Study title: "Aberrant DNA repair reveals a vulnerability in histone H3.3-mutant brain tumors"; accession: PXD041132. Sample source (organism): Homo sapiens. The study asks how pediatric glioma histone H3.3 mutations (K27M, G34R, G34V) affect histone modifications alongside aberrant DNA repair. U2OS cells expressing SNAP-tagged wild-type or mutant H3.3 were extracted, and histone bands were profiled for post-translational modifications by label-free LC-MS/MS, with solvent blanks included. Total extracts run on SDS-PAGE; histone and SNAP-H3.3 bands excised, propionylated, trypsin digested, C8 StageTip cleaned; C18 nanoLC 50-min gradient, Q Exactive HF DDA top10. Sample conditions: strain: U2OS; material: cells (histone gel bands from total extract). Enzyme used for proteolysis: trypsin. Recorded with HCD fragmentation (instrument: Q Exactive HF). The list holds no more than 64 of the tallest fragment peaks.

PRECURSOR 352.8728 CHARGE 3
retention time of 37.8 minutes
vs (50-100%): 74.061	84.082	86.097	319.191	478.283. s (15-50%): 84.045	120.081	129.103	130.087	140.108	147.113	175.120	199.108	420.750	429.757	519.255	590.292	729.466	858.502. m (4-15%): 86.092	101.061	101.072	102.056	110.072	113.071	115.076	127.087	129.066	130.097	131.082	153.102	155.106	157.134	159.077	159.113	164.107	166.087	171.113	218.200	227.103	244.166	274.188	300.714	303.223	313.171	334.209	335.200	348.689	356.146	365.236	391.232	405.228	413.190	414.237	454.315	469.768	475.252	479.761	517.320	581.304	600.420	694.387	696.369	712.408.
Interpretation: TPEELRAIK, 0.99
Modified residues: none | Elemental formula: C46H81N13O15 | Calculated monoisotopic mass: 1055.5975 Da | Mass error: -0.9 ppm | Explained intensity: 66% | Bond coverage: 5 of 8 | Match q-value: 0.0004 | From protein: Annexin A5 (ANXA5, P08758) | Location: 118-126 | Precursor neutral mass: 1055.597 Da
Peak identities:
y1^2: 74.061
y8^3: 319.191
imm(L/I): 86.097
imm(K-17): 84.082
y8^2: 478.283
imm(E-18): 84.045
y1-18: 129.103
y1: 147.113
y1-17: 130.087
y7: 858.502
y7^2: 429.757
b2: 199.108
y7-18^2: 420.750
y6: 729.466
y5^2: 300.714
internal-PE: 227.103
a2: 171.113
y5: 600.420
internal-PEELRA: 696.369
y6^2: 365.236
y8-17^2: 469.768
imm(E): 102.056
internal-LRAI: 454.315
internal-PEE: 356.146